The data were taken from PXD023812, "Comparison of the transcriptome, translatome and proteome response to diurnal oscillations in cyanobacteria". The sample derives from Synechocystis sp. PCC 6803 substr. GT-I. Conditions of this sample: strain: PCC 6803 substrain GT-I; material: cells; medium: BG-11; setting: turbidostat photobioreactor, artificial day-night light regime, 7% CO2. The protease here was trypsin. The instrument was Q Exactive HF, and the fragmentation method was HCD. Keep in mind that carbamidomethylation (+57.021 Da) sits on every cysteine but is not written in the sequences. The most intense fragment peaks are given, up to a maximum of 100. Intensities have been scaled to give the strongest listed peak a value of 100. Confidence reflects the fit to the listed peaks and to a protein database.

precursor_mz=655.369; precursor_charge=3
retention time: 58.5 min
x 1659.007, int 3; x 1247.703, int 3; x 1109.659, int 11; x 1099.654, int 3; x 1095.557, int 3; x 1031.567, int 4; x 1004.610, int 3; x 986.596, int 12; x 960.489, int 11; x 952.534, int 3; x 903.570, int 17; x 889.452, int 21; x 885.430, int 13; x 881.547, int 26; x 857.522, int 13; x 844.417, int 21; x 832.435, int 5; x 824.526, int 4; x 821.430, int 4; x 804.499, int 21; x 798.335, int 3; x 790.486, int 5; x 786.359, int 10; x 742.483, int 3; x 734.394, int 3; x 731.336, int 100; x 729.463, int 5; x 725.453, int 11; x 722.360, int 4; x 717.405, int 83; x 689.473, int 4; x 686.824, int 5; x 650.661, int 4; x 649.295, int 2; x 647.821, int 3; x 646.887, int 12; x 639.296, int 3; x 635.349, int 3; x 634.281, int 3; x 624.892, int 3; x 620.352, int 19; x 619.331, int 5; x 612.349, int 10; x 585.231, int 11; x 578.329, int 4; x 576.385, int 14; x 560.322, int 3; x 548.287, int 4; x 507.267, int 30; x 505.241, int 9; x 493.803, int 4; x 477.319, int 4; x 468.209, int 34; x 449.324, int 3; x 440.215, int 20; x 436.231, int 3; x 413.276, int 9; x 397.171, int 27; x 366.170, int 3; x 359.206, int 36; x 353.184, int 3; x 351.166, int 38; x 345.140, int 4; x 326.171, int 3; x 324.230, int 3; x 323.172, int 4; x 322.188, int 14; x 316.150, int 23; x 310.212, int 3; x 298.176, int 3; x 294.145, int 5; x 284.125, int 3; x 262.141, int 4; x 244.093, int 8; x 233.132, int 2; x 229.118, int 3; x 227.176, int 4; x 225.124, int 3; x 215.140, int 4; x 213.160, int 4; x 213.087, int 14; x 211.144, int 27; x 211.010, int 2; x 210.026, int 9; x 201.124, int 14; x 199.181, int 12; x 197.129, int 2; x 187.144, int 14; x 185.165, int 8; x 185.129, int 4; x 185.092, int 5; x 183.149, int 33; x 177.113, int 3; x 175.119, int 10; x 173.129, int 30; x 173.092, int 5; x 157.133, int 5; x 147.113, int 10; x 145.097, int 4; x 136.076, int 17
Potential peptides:
  LLLHVLDVTAGDPIANFR (confidence 99%)
Modified residues: none; Calculated mass: 1963.0891 Da; Bonds covered: 15 of 17; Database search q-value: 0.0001; Protein's organism: Synechocystis sp.; Neutral mass: 1963.085 Da
Matched peaks: y1 = 175.119 | y2 = 322.188 | y3 = 436.231 | y4 = 507.267 | y5 = 620.352 | y6 = 717.405 | y6 2+ = 359.206 | y7 = 832.435 | y8 = 889.452 | y9 = 960.489 | b2 = 227.176 | b4 = 477.319 | b5 = 576.385 | b6 = 689.473 | b7 = 804.499 | b8 = 903.570 | b9 = 1004.610 | b12 = 1247.703 | b9-H2O = 986.596 | b9-H2O 2+ = 493.803 | a2 = 199.181 | a4 = 449.324 | int(AGD) = 244.093 | int(DVT) = 316.150 | int(DPI) = 326.171 | int(TAGD) = 345.140